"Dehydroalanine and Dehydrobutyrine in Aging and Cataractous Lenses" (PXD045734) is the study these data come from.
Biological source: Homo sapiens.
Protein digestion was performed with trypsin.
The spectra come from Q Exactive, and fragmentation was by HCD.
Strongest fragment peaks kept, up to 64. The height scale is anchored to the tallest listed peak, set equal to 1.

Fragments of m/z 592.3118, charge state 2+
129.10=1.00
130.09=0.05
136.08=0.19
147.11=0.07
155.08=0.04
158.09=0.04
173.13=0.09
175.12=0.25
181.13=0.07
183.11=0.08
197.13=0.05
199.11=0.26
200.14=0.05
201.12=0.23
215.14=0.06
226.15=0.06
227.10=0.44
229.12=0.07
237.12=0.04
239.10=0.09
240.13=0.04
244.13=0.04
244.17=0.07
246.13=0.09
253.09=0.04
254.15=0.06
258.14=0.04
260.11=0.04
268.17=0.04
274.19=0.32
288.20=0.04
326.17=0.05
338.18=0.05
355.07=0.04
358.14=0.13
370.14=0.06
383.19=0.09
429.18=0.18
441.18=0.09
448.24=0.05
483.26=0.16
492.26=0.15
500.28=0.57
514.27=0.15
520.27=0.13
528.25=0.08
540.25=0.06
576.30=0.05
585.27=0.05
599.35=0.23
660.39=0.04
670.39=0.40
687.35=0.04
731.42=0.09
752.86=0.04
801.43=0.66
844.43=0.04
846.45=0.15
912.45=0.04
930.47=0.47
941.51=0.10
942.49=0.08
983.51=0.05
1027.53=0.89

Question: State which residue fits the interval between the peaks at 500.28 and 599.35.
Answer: That is a gap of 99.07, so it matches valine (V) (residue mass 99.07).

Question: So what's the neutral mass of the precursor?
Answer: 1182.609 Da, i.e. (m/z − 1.00728) × 2.

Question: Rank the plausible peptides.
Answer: [Carbamidomethyl]-VPEMAVPEVR (prob. 0.85) / anything else (prob. 0.15)

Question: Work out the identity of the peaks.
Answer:
129.10 a1+
1027.53 y9+
801.43 y7+
500.28 y4+
930.47 y8+
227.10 internal PE
670.39 y6+
274.19 y2+
199.11 internal PE-CO
175.12 y1+
201.12 internal EV-CO
599.35 y5+
429.18 internal PEMA
483.26 y4-NH3+
514.27 y9++
358.14 internal PEM
383.19 b3+
528.25 internal PEMAV
229.12 internal EV
226.15 a2+
254.15 b2+
585.27 b5+
326.17 internal VPE
197.13 internal VP
268.17 internal AVP
158.09 y1-NH3+

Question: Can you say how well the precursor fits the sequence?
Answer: Calculated m/z 592.3106 implies an error of +2.0 ppm.

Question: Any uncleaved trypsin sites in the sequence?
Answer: No missed sites.

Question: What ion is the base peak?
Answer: It is a1+ at m/z 129.10: the first residue (V), charge 1+, minus CO.